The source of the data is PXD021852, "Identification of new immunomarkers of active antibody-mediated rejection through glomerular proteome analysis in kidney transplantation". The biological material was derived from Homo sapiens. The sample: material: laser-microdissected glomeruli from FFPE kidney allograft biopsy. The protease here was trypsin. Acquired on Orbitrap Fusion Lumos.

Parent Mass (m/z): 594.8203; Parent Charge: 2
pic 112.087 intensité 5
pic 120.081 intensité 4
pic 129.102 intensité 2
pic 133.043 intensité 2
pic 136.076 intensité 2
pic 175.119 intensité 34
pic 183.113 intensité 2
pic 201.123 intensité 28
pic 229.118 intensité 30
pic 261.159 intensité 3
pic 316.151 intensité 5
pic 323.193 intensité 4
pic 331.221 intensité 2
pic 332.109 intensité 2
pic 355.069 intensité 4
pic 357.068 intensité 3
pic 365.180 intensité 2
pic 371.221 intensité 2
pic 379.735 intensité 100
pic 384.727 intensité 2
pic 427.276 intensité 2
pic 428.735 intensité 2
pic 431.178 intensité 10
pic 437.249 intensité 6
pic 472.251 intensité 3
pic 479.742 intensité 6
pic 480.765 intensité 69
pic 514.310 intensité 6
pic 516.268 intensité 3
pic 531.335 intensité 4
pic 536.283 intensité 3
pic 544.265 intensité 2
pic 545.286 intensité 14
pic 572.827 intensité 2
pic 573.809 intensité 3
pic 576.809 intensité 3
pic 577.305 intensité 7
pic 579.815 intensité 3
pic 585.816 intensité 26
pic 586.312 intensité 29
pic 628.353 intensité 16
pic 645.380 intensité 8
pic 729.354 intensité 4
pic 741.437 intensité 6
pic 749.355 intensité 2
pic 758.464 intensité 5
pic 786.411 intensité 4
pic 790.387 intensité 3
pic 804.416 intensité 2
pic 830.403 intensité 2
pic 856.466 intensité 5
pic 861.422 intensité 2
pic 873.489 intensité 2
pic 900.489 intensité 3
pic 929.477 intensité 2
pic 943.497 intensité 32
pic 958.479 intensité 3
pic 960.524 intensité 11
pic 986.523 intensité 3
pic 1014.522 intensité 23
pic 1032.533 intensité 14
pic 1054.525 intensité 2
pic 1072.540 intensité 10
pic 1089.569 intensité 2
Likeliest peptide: VESDINSIRR (0.50); or VESDINSLRR (0.50)
Precursor neutral mass: 1187.626 Da
Fragment matches, assuming the first: 112.09 imm. R-NH3, 175.12 y1, 201.12 a2, 229.12 b2, 316.15 b3, 323.19 y5++, 331.22 y2, 332.11 internal ESD, 371.22 y6-NH3++, 379.74 y6++, 427.28 y3-NH3, 428.74 y7-NH3++, 431.18 b4, 437.25 y7++, 472.25 y8-NH3++, 480.77 y8++, 514.31 y4-NH3, 516.27 a5, 531.34 y4, 536.28 y9-H2O++, 544.27 b5, 545.29 y9++, 585.82 parent-H2O++, 586.31 parent-NH3++, 628.35 y5-NH3, 645.38 y5, 741.44 y6-NH3, 758.46 y6, 856.47 y7-NH3, 873.49 y7, 943.50 y8-NH3, 960.52 y8, 986.52 a9, 1014.52 b9, 1072.54 y9-NH3, 1089.57 y9